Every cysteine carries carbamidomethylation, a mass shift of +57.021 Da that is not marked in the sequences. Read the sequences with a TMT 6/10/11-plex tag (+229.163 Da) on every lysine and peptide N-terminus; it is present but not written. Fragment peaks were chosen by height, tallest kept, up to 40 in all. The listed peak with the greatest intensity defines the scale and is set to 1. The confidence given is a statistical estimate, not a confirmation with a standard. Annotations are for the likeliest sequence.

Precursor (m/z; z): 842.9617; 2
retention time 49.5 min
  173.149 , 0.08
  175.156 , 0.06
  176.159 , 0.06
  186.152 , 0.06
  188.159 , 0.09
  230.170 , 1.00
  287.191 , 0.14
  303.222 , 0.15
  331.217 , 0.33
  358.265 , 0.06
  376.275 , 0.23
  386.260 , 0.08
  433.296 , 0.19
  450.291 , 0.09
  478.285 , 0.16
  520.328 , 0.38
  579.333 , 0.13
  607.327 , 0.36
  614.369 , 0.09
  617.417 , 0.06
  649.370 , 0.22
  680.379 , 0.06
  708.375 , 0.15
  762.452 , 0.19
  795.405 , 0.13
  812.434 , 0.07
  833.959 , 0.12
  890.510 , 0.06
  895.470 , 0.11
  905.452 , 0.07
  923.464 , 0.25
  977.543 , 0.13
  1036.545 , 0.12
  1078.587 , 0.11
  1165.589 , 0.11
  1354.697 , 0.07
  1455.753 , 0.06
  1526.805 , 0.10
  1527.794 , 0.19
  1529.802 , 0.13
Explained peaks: y1 376.275 | y2 433.296 | y3 520.328 | y4 649.370 | y5 762.452 | y6 890.510 | y7 977.543 | y8 1078.587 | y10 1354.697 | b1 331.217 | b2 478.285 | b3 607.327 | b4 708.375 | b5 795.405 | b6 923.464 | b7 1036.545 | b8 1165.589 | y1-H2O 358.265 | b6-H2O 905.452 | a1 303.222 | a2 450.291 | a3 579.333 | a4 680.379 | a6 895.470 | parent-H2O²⁺ 833.959 | tag ion 230.170
ID: TFETSQLESGK (confident, 99%)
Modified residues: only the fixed ones
Calculated mass: 1683.9085 Da
Error: +0.2 ppm
Protein match: Zinc finger CCCH domain-containing protein 13 (Zc3h13, E9Q784)
Species: Mus musculus
Neutral mass: 1683.909 Da

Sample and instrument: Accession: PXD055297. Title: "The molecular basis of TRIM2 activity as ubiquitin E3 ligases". Species listed for the study: Homo sapiens and Mus musculus. Recorded for this sample: method: TMT isobaric labelling, high pH reversed-phase fractionation, nanoLC-MS/MS DDA; fraction: fraction 11. Peptides were generated by digestion with trypsin. Spectra were acquired by HCD fragmentation.